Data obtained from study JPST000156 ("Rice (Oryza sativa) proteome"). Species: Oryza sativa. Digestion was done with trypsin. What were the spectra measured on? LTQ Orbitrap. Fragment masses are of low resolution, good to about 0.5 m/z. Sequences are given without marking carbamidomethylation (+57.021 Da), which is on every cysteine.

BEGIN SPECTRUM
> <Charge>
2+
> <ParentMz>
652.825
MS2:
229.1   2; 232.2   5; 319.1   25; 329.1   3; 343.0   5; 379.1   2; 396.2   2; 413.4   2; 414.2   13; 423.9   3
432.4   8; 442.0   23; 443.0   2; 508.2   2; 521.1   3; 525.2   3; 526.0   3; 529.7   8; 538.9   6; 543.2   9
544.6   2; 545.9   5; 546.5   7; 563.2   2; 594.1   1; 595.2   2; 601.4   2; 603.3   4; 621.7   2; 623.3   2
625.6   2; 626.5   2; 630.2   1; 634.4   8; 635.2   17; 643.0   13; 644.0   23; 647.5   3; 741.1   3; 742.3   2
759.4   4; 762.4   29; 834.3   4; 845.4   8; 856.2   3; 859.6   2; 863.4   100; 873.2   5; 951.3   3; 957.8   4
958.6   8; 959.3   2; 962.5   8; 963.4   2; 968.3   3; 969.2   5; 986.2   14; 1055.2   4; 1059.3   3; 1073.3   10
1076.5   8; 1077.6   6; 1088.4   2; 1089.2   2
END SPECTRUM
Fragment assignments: 232.2 y2, 319.1 y3, 647.5 y6, 762.4 y7, 863.4 y8, 962.5 y9, 1076.5 y10, 538.9 y10++, 343.0 b3, 442.0 b4, 543.2 b5, 759.4 b7, 873.2 b8, 986.2 b9, 1073.3 b10, 525.2 b5-H2O, 856.2 b8-NH3, 414.2 a4 or y4-H2O, 432.4 y4 or y8++, 845.4 y8-H2O or a8, 644.0 prec-H2O++, 443.0 b4 isotope, 963.4 y9 isotope, 1077.6 y10 isotope
Putative peptide: LDNVTDTNISGR
Confidence: 99%
Matched intensity: 68%
Bond coverage: 9 of 11
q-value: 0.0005
Measured neutral mass: 1303.635 Da
Stretches of unproven order: L1-D2, G11-R12